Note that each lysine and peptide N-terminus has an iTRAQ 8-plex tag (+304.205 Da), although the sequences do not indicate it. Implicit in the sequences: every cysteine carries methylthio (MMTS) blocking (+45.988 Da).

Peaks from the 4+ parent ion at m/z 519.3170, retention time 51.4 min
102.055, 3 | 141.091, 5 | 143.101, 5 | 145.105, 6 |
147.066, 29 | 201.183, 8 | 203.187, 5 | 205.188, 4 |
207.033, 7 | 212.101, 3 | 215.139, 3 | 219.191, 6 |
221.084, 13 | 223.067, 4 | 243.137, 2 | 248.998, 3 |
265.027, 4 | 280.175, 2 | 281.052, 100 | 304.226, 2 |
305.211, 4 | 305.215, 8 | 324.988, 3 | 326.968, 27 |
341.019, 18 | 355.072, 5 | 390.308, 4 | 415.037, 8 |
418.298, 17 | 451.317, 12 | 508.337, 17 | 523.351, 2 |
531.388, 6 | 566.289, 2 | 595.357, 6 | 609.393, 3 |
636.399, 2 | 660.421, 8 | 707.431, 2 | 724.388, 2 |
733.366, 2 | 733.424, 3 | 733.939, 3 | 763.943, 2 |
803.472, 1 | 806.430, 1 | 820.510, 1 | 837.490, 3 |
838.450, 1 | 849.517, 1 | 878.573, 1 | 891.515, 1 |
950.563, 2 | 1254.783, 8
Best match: ILELLRPDPNTGK
Posterior probability: 99%
PTMs: only the fixed ones
Calculated mass: 2073.2407 Da
Error: -0.9 ppm
Matched intensity: 22%
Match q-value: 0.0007
From protein: Splicing factor 3B subunit 3 (SF3B3, Q15393)
Location: 37-49
Species: Homo sapiens
Observed mass: 2073.239 Da
Stretches of unproven order: L4-D8, P9-N10
Peak labels:
mz,ion
451.317,y1
508.337,y2
609.393,y3
418.298,b1
531.388,b2
660.421,b3
1254.783,b8
733.424,b10++
803.472,y5-NH3
390.308,a1
102.055,imm(E)
305.215,cleaved tag

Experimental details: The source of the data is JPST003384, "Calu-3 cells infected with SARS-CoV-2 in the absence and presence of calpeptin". Sample from Homo sapiens. Sample conditions: strain: Calu-3; material: cells. Enzyme: trypsin. The instrument used was TripleTOF 5600.